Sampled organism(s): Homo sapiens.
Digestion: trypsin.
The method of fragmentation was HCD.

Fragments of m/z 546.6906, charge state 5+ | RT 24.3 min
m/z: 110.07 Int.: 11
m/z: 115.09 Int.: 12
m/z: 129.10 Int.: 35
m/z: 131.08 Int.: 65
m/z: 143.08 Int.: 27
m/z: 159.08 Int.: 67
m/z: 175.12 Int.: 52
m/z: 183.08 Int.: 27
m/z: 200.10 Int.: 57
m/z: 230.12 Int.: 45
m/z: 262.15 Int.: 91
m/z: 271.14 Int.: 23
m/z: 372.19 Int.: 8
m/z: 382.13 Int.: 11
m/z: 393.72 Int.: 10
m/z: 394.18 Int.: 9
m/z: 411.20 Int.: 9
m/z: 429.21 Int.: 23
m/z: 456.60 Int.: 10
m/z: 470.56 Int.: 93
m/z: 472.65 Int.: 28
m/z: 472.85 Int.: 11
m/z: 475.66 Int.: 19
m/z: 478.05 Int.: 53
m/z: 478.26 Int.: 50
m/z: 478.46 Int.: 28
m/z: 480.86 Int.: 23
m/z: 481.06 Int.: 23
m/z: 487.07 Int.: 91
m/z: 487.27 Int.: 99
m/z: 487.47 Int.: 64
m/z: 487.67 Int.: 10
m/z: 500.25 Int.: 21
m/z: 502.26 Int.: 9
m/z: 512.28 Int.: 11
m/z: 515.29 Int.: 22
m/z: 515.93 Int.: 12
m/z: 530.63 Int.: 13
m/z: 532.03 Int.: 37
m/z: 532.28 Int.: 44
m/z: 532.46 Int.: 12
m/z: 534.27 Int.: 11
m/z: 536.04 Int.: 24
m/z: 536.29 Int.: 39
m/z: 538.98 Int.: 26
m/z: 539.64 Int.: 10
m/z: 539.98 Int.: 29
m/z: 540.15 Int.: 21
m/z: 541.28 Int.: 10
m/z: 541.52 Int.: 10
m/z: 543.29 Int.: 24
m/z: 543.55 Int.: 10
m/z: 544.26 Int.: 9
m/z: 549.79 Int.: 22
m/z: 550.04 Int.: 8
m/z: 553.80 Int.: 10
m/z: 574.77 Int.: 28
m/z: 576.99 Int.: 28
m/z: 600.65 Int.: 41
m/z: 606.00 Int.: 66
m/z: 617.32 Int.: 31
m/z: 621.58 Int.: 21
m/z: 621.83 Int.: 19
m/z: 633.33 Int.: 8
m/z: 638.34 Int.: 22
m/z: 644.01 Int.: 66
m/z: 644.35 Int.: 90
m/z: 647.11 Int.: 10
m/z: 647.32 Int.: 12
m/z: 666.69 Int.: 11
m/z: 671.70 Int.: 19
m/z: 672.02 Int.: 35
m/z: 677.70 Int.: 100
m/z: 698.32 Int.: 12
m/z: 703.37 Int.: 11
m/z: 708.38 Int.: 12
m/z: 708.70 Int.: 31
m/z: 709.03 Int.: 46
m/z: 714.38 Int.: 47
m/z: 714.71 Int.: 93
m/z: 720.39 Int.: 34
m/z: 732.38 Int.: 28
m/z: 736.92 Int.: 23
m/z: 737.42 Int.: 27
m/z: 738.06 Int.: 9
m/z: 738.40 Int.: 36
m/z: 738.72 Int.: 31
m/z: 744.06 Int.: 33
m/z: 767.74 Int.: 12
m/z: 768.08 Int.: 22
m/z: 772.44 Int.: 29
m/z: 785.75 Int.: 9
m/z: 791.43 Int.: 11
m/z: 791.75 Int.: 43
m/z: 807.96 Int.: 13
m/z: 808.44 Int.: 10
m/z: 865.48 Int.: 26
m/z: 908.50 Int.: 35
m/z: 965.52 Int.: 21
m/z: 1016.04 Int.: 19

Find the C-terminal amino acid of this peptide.
Arginine, i.e. R.

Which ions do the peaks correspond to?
{"y1 +R": 175.12, "y5": 633.33, "y12^2": 736.92, "y13^2 +A": 772.44, "y13^3": 515.29, "y14^2 +A": 807.96, "y14^3": 538.98, "y15^3 +N": 576.99, "y16^2 +S": 908.50, "y16^3": 606.00, "y17^2 +N": 965.52, "y17^3": 644.01, "y18^2 +T": 1016.04, "y18^3": 677.70, "y19^3 +Q": 720.39, "y20^3 +A": 744.06, "y21^3 +A": 767.74, "y22^3 +A": 791.43, "b2 +SA": 159.08, "b3 +A": 230.12, "b5 +QA": 429.21, "b6 +A": 500.25, "b5-H2O": 411.20, "a2": 131.08, "internal AAG": 200.10, "internal AAQ": 271.14, "internal QKD": 372.19, "y17^3+i": 644.35, "y12^2+i": 737.42, "y21^3+i": 768.08}

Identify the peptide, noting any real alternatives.
1) SAAQAAAQTNSNAAGKQLRKESQKDR - 99%

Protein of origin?
SERPINE1 mRNA-binding protein 1 (SERBP1, Q8NC51), residues 53 to 78.

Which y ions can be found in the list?
y1, y5, y12, y13, y14, y15, y16, y17, y18, y19, y20, y21 and y22.